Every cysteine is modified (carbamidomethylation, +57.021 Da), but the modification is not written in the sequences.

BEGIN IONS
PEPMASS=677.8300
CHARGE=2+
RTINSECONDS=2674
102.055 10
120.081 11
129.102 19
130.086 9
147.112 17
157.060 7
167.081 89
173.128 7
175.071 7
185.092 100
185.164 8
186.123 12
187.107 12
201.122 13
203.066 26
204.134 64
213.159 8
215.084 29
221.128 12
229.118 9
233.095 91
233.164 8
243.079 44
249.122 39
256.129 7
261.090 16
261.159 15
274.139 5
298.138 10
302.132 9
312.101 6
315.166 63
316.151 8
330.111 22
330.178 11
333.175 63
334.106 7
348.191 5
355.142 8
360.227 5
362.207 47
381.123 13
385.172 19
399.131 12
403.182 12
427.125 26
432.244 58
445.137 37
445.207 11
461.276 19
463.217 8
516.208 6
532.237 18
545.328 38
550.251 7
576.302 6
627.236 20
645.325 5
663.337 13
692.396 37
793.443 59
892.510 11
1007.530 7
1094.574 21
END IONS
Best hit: EMSDVTFLVEGK, secure
Modifications: none
Elemental formula: C59H95N13O21S
Calculated monoisotopic mass: 1353.6486 Da
Error: -2.3 ppm
Share of listed intensity explained: 71%
Measured neutral mass: 1353.645 Da
Marked peaks: 147.112 (y(1)), 204.134 (y(2)), 333.175 (y(3)), 432.244 (y(4)), 545.328 (y(5)), 692.396 (y(6)), 793.443 (y(7)), 892.510 (y(8)), 1007.530 (y(9)), 1094.574 (y(10)), 261.090 (b(2)), 129.102 (y(1)-H2O), 130.086 (y(1)-NH3), 186.123 (y(2)-H2O), 187.107 (y(2)-NH3), 315.166 (y(3)-H2O), 316.151 (y(3)-NH3), 243.079 (b(2)-H2O), 330.111 (b(3)-H2O), 445.137 (b(4)-H2O), 102.055 (a(1)), 233.095 (a(2)), 173.128 (int(VT-CO)), 175.071 (int(SD-CO)), 185.164 (int(LV-CO)), 201.122 (int(VT)), 203.066 (int(SD)), 213.159 (int(LV)), 221.128 (int(TF-CO)), 229.118 (int(VE)), 233.164 (int(FL-CO)), 249.122 (int(TF)), 261.159 (int(FL)), 302.132 (int(SDV)), 330.178 (int(VTF-H2O)), 334.106 (int(MSD)), 348.191 (int(VTF)), 360.227 (int(FLV)), 362.207 (int(TFL)), 403.182 (int(SDVT)), 461.276 (int(VTFL)), 463.217 (int(DVTF)), 120.081 (imm(F))

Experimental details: The sample: run type: standard. The fragments were produced by HCD. Source: synthetic peptides.